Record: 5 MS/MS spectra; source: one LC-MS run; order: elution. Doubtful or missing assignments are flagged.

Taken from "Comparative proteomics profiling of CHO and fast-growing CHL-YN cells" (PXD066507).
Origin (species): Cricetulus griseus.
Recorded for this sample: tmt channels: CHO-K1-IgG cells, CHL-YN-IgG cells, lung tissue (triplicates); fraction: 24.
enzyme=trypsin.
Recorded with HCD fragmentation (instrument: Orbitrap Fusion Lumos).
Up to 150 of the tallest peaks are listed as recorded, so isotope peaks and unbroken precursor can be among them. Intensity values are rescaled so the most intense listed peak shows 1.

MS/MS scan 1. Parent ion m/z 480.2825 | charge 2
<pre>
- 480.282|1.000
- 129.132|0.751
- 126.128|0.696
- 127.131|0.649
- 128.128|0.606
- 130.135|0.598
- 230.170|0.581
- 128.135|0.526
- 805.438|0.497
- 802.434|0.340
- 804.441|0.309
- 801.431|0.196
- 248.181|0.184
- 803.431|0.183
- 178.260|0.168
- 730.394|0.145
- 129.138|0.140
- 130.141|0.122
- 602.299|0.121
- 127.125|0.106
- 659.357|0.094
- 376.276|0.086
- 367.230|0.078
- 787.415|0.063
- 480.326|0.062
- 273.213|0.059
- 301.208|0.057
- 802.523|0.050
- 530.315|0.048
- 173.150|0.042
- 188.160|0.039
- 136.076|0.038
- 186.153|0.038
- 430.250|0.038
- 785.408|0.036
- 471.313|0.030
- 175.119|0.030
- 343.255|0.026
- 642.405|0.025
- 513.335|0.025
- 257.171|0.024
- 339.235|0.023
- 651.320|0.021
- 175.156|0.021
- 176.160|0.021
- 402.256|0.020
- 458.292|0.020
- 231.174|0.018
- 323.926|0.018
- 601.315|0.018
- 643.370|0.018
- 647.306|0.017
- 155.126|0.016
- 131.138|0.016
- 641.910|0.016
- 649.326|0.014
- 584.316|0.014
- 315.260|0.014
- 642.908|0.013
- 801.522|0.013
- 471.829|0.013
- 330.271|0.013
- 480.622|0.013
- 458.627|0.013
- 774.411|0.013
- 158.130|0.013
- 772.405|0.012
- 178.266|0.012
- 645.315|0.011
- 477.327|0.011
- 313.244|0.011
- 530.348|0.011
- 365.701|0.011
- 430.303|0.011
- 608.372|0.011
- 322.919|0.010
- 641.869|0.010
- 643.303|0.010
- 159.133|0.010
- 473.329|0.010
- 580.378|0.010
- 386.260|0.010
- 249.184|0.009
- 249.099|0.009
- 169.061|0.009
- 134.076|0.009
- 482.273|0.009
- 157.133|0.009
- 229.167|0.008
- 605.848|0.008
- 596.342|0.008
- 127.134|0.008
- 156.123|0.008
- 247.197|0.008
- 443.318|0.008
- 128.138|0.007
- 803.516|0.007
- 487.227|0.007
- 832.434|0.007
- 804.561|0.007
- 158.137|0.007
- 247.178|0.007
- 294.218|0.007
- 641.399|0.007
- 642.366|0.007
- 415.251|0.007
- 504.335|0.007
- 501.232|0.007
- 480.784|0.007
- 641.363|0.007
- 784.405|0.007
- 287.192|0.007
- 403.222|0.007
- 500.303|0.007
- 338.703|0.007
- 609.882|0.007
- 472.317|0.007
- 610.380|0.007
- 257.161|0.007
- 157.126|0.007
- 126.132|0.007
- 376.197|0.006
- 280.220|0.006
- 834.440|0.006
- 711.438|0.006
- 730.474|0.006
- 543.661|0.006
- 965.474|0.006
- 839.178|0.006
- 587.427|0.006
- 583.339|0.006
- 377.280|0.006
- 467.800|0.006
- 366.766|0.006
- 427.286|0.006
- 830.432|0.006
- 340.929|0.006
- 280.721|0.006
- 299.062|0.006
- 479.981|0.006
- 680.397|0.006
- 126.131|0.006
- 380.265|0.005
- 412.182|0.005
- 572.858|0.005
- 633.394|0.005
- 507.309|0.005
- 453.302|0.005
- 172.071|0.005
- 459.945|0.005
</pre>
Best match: unassigned
Precursor neutral mass: 958.550 Da

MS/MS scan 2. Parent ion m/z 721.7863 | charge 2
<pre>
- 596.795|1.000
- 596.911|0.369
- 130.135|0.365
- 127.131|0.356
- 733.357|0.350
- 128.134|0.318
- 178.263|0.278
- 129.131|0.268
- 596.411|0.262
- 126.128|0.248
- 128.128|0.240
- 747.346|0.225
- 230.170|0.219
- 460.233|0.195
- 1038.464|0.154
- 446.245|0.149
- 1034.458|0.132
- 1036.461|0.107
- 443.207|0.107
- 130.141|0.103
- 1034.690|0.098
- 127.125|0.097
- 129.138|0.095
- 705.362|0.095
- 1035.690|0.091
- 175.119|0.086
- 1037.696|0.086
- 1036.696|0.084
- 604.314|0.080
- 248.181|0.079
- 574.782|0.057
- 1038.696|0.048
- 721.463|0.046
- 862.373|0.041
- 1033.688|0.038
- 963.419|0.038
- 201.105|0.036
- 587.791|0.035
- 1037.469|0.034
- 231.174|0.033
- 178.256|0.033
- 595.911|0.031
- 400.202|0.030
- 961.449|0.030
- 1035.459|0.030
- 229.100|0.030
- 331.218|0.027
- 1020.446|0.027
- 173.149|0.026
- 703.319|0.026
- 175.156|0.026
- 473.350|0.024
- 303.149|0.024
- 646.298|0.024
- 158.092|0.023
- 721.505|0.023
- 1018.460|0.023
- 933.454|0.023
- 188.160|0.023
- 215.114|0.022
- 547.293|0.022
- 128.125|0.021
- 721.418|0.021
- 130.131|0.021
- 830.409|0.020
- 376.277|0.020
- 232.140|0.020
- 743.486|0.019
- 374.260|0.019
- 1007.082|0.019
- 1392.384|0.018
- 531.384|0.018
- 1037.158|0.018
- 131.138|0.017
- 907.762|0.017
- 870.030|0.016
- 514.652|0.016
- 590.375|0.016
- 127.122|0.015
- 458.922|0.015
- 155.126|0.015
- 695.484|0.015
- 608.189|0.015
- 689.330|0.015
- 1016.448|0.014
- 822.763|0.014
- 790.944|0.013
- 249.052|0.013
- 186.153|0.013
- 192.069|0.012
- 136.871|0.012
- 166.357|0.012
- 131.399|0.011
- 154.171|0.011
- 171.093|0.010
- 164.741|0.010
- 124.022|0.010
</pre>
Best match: unassigned
Precursor neutral mass: 1441.558 Da

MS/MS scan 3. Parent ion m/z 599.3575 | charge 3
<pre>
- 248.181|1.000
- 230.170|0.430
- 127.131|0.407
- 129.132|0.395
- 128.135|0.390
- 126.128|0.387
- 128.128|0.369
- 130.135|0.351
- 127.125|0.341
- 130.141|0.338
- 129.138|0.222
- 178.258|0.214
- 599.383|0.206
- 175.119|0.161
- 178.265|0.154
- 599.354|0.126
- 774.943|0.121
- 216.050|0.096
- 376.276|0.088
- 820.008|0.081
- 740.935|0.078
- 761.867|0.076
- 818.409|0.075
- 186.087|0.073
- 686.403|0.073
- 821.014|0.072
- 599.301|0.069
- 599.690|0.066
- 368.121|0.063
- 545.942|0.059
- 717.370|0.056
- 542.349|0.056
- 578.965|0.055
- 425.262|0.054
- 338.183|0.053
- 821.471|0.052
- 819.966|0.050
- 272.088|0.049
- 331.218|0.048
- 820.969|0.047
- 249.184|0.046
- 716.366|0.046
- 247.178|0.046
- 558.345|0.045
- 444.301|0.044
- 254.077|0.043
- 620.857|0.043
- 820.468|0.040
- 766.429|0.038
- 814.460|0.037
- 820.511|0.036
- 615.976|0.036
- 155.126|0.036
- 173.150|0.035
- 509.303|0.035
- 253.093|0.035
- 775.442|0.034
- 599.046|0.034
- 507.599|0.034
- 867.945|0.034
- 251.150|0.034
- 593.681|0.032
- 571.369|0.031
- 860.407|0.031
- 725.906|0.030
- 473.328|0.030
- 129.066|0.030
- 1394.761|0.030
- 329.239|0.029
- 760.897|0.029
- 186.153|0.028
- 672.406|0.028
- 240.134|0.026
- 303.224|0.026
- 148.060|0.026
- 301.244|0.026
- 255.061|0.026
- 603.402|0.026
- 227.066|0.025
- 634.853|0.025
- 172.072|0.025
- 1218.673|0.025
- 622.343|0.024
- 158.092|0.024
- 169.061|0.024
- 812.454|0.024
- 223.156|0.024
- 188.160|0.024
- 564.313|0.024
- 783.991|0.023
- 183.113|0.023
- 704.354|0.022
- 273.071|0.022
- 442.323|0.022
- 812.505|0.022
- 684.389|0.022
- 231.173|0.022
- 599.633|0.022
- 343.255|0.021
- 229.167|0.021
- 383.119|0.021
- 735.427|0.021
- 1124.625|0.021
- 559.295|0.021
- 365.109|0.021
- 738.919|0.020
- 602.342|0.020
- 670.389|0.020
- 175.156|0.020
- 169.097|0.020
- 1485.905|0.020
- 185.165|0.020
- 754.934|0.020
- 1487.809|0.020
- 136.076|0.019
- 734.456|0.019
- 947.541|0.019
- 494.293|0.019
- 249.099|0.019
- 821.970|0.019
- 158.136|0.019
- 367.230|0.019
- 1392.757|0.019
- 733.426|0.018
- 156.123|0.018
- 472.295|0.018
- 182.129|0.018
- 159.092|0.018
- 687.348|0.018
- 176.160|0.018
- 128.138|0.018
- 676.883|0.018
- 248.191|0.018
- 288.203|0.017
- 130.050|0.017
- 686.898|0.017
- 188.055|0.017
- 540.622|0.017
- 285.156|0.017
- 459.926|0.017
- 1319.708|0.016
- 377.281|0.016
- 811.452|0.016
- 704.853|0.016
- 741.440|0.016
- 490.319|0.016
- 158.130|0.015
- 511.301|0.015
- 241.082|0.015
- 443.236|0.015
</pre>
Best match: unidentified
Precursor neutral mass: 1795.051 Da

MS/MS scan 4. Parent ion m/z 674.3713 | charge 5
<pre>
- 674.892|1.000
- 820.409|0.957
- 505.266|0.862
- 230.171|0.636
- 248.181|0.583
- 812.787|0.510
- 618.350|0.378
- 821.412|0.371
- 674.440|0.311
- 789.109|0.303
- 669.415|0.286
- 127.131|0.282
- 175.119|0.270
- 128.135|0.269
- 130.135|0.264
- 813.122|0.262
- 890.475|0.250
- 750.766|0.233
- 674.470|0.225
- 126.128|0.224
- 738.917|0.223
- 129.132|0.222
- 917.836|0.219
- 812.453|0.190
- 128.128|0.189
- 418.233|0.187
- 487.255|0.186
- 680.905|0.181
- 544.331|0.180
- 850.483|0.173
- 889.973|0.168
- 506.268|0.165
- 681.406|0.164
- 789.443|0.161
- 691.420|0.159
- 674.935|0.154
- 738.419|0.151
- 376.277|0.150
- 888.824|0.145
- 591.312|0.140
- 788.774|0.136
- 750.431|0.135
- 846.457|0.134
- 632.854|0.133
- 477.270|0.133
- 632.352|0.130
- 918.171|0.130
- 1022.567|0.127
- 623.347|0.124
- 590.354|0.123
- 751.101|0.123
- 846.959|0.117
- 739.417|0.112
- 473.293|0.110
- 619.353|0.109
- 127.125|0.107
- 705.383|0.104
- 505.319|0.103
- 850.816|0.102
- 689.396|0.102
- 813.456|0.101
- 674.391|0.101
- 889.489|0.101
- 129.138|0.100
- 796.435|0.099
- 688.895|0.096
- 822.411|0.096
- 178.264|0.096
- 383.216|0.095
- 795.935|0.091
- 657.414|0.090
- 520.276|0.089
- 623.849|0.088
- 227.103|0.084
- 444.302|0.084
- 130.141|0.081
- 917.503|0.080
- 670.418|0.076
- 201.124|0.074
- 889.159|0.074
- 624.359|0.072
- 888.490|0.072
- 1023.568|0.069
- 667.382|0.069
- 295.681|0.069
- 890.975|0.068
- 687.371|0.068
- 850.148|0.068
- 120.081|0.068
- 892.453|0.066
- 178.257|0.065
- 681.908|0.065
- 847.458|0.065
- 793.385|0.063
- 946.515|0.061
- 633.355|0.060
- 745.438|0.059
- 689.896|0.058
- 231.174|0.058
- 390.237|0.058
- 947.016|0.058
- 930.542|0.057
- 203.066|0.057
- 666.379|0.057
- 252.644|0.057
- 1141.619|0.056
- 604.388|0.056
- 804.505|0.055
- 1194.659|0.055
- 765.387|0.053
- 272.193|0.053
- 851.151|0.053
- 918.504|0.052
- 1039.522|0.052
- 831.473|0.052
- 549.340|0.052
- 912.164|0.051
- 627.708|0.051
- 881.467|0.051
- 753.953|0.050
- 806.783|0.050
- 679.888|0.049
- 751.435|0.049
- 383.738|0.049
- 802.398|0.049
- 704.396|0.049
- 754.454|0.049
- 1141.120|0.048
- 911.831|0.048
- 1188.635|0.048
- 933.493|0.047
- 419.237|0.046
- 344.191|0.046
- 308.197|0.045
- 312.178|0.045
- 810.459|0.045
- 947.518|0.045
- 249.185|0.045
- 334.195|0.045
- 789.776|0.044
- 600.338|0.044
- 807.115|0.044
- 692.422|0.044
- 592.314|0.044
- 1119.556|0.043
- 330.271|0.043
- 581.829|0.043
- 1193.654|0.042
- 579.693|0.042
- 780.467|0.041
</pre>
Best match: unknown
Precursor neutral mass: 3366.820 Da

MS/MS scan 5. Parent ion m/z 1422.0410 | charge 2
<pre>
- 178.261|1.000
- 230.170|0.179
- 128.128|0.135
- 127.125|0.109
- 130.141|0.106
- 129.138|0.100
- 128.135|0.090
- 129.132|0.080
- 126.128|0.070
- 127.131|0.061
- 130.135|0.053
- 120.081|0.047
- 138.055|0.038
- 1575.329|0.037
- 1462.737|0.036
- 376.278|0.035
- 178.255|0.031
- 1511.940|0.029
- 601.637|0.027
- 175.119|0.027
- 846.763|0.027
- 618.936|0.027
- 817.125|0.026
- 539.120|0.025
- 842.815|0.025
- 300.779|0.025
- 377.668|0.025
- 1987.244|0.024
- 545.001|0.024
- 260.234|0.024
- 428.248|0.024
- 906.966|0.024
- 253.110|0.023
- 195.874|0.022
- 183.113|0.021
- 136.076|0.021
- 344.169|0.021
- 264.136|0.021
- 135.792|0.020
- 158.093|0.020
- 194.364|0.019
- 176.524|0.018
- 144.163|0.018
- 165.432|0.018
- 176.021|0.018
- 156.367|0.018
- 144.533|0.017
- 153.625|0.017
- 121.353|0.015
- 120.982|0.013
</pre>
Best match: unknown
Precursor neutral mass: 2842.067 Da